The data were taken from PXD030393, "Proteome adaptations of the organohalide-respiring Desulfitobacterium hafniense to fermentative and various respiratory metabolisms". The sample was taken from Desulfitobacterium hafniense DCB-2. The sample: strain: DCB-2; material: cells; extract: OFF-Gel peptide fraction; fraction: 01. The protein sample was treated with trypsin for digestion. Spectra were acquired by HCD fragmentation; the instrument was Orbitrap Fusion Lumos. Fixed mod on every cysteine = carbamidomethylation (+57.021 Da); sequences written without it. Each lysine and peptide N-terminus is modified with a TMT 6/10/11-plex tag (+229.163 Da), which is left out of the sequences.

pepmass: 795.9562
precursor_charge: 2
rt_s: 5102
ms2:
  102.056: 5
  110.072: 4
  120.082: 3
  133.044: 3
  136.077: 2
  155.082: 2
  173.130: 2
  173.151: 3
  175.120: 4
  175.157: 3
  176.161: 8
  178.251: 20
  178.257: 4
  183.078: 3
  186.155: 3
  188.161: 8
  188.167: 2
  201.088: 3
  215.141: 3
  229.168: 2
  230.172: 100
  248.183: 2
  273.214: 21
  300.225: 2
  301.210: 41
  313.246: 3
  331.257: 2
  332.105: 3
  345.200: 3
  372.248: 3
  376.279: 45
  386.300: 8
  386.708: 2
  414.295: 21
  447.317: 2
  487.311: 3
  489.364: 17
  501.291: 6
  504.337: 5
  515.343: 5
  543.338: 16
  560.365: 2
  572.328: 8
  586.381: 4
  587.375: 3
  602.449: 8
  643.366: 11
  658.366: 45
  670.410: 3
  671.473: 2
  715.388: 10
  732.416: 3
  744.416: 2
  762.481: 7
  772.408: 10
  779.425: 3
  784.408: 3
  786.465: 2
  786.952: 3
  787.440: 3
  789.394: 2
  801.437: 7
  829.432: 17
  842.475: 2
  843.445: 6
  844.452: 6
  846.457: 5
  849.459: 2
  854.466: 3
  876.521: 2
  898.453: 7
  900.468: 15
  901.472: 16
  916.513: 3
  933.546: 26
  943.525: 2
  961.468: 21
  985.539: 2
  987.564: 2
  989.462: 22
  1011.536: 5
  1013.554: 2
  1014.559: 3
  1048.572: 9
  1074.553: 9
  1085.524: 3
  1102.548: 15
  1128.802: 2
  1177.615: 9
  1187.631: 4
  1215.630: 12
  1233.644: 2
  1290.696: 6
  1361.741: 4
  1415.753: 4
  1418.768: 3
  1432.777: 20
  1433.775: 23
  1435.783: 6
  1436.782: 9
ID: ALEDGNCLLK
Probability correct: 0.99
PTMs: only the fixed ones
Molecular formula: C63[13C]8H121N15[15N]2O21S
Monoisotopic mass: 1589.8853 Da
Precursor mass error: +7.9 ppm
Backbone bonds with an ion: 9 of 9
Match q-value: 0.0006
Protein: phosphoribosylaminoimidazolesuccinocarboxamide synthase (Dhaf_0799, B8FWX6)
Location: 14-23
Taxon: Desulfitobacterium hafniense
Neutral mass: 1589.898 Da
Annotation:
  102.056 E immonium
  133.044 C(cam) immonium
  230.172 whole tag
  273.214 a1
  301.210 b1
  332.105 int(GNC)
  376.279 y1
  386.300 a2
  414.295 b2
  489.364 y2
  515.343 a3
  543.338 b3
  602.449 y3
  658.366 b4
  715.388 b5
  762.481 y4
  786.952 prec-H2O^2+
  787.440 prec-NH3^2+
  801.437 a6
  829.432 b6
  876.521 y5
  916.513 y6-NH3
  933.546 y6
  961.468 a7
  989.462 b7
  1048.572 y7
  1074.553 a8
  1085.524 b8-NH3
  1102.548 b8
  1177.615 y8
  1187.631 a9
  1215.630 b9
  1290.696 y9